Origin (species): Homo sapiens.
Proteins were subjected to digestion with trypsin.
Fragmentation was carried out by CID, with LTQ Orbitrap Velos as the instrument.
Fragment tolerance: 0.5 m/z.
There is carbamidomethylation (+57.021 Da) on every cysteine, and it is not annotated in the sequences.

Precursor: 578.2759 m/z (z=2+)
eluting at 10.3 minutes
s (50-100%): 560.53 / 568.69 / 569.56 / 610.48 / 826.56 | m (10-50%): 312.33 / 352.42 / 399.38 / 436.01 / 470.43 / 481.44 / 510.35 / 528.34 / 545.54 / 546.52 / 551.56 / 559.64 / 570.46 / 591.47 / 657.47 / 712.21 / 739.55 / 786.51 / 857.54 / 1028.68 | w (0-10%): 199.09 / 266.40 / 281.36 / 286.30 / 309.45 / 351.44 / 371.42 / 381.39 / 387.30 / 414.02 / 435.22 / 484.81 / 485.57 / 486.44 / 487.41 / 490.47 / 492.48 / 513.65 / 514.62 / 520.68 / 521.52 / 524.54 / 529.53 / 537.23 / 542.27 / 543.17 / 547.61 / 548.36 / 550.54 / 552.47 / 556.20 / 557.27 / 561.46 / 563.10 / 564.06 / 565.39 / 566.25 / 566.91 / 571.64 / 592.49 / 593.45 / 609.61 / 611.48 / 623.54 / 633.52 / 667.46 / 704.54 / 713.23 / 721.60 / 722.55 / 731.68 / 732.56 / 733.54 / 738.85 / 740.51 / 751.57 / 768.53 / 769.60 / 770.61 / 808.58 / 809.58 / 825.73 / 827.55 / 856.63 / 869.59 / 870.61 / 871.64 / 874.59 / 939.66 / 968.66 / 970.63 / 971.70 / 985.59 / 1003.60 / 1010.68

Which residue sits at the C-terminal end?
K = lysine.

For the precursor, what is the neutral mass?
1154.537 Da; that is (m/z − 1.00728) times 2.

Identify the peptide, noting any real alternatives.
ESLSEEEAQK(+6.02) (confidence 0.99)

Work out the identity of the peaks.
281.36 (y_2), 312.33 (b_3-H2O), 352.42 (y_3), 399.38 (b_4-H2O), 470.43 (y_8++), 481.44 (y_4), 528.34 (b_5-H2O), 529.53 (b_5-H2O M+1), 569.56 (prec-H2O++), 610.48 (y_5), 611.48 (y_5 M+1), 657.47 (b_6-H2O), 721.60 (y_6-H2O), 739.55 (y_6), 740.51 (y_6 M+1), 786.51 (b_7-H2O), 808.58 (y_7-H2O), 826.56 (y_7), 827.55 (y_7 M+1), 857.54 (b_8-H2O), 939.66 (y_8), 985.59 (b_9-H2O), 1003.60 (b_9)

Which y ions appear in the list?
y2, y3, y4, y5, y6, y7 and y8.